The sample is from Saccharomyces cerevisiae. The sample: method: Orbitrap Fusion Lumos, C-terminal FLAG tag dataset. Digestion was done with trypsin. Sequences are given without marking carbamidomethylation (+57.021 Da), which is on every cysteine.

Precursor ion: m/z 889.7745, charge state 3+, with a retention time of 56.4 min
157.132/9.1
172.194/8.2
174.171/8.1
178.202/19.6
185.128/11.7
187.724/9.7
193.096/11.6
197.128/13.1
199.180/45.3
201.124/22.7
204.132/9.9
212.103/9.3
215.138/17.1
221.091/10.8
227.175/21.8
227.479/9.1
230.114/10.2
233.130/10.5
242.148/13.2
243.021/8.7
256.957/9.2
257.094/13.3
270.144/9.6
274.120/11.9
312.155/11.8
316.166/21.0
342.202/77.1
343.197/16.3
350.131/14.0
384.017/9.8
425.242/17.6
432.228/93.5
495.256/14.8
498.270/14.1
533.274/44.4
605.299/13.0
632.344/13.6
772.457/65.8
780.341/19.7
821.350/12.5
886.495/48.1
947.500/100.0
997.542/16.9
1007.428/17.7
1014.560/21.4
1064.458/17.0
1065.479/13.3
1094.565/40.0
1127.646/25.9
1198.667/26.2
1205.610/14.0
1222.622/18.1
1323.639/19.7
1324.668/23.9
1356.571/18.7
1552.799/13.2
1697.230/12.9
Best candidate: LCSESPFWGYEIALQNPTNSILK
How sure: 99%
Molecular formula: C121H183N29O37S
Error: -1.3 ppm
Matched intensity: 23%
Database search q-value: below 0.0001
Protein: Protein MSN5 (MSN5, P52918)
Residues: 38-60
Observed mass: 2666.302 Da
What each peak is:
y7 772.457
y8 886.495
y9 1014.560
y10 1127.646
y11 1198.667
y17^2 997.542
b2 274.120
b7 821.350
b8 1007.428
b9 1064.458
b11 1356.571